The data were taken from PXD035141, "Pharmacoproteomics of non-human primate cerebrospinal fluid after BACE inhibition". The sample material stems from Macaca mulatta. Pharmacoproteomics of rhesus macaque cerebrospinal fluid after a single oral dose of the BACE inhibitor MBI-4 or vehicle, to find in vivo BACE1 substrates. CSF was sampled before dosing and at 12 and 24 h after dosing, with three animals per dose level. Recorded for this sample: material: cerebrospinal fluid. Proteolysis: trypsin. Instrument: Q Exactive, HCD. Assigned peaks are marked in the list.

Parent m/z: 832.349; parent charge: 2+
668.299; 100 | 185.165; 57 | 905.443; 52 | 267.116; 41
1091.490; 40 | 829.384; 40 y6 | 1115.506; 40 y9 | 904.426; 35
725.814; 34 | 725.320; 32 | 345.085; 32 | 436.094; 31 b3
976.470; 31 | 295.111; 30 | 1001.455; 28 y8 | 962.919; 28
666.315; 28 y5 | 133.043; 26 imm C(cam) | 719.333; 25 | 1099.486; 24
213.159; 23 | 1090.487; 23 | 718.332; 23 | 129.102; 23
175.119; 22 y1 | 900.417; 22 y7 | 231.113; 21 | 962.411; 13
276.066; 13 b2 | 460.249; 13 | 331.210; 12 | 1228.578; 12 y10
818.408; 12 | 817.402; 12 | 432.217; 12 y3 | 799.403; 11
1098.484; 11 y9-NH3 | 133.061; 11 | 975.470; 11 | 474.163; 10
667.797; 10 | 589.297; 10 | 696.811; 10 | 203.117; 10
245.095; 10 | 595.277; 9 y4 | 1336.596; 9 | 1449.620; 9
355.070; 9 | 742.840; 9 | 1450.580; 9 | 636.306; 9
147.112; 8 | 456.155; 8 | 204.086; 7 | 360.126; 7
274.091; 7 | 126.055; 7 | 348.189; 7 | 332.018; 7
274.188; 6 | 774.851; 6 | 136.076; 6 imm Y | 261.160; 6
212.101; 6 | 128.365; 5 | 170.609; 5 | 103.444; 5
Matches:
1. DC(cam)C(cam)LNTAYAYQER	secure
Elemental formula: C68H102N20O25S2
Theoretical neutral mass: 1662.6766 Da
Intensity explained: 23%
Cleavages seen: 10 of 12
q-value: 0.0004
Probable co-eluting peptide: LVGGPM(ox)DASVEEEGVR, charge 2, m/z 830.90; its peaks: 213.159 [b2]; 274.188 [y2]; 331.210 [y3]; 460.249 [y4]; 718.332 [y6]; 817.402 [y7]; 904.426 [y8]; 975.470 [y9]